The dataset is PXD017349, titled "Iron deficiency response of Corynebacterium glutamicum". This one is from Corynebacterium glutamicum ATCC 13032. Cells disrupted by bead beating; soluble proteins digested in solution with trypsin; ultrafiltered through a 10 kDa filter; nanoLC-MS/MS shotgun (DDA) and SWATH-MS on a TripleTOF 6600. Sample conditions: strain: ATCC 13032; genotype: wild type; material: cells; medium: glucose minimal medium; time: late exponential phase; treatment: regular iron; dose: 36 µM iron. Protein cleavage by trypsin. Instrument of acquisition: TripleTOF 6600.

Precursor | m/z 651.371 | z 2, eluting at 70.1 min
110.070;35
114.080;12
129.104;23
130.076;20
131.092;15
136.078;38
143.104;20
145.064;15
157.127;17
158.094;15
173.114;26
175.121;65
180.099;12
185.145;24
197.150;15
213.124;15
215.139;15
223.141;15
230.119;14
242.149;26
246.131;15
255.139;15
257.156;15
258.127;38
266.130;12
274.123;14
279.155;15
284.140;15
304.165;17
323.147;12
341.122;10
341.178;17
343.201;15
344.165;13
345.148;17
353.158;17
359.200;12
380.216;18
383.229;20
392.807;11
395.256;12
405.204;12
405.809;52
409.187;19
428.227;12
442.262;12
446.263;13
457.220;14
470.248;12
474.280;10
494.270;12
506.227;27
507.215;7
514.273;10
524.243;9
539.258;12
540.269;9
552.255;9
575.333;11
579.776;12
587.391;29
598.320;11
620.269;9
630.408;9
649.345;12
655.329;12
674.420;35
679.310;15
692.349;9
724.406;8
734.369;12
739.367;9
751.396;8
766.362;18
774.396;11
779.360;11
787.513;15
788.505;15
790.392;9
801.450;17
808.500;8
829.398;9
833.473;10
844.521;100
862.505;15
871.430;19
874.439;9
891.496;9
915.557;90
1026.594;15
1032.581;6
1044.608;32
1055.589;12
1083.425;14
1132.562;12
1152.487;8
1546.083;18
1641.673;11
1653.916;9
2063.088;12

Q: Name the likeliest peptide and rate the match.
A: SGLEAGLSTVLVR
Est. probability: 99%

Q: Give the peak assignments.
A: 158.09: y1-NH3 | 175.12: y1 | 242.15: int(AGL) | 257.16: y2-NH3 | 587.39: y5 | 674.42: y6 | 787.51: y7 | 844.52: y8 | 915.56: y9 | 1026.59: y10-H2O | 1044.61: y10

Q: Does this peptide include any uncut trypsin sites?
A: There are none.